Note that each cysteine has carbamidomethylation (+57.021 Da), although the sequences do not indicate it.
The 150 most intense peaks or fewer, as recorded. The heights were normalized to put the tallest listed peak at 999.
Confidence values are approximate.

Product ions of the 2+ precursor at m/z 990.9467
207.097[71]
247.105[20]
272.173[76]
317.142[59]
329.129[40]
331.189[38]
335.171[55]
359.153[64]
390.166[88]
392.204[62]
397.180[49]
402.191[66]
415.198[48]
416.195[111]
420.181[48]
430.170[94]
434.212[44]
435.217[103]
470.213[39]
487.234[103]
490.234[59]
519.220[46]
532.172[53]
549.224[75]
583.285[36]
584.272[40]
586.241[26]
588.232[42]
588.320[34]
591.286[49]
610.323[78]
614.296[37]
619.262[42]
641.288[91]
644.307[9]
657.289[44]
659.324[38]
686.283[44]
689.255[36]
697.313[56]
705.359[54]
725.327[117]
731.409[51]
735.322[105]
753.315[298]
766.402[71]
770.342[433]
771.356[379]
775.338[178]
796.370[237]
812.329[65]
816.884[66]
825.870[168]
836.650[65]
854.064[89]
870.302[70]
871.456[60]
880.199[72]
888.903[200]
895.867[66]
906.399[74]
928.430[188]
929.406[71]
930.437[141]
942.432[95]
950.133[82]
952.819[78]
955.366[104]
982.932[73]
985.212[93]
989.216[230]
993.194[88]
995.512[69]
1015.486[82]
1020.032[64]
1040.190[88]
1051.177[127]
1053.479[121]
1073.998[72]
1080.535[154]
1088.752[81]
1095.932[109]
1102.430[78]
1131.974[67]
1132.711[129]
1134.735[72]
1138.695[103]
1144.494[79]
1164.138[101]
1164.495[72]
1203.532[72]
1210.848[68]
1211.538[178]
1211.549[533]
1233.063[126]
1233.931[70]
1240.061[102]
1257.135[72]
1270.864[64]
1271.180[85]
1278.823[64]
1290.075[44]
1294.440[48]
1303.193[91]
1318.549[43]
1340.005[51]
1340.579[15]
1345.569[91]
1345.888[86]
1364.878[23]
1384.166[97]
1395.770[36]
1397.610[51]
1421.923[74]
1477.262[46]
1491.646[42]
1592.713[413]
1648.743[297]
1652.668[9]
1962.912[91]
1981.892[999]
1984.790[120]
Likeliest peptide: GFQGPPGEPGEP[+15.9949]GGSGPMGPR (moderate); else GFQGPPGEPGEPGGSGPM[+15.9949]GPR (very low)
Matched peaks for the first candidate: 272.17: y2 | 470.21: b5-NH3 | 487.23: b5 | 753.32: b8-NH3 | 770.34: b8 | 796.37: y17^2 | 888.90: y19^2 | 906.40: b10-H2O | 928.43: y10 | 1053.48: b11 | 1211.55: y13 | 1340.58: y14 | 1397.61: y15 | 1648.74: y18

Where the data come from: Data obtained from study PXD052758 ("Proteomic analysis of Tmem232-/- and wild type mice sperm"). The specimen is from Mus musculus. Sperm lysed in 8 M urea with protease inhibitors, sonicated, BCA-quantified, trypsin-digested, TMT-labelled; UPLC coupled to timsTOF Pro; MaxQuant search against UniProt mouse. Conditions of this sample: material: sperm from caudal epididymis; time: 8 weeks old; multiplexed genotypes: Tmem232 knockout and wild type. The enzyme used for digestion was trypsin. Acquired on timsTOF Pro. These are deconvoluted peaks, so an ion of higher charge, the precursor included, can appear at its 1+ m/z.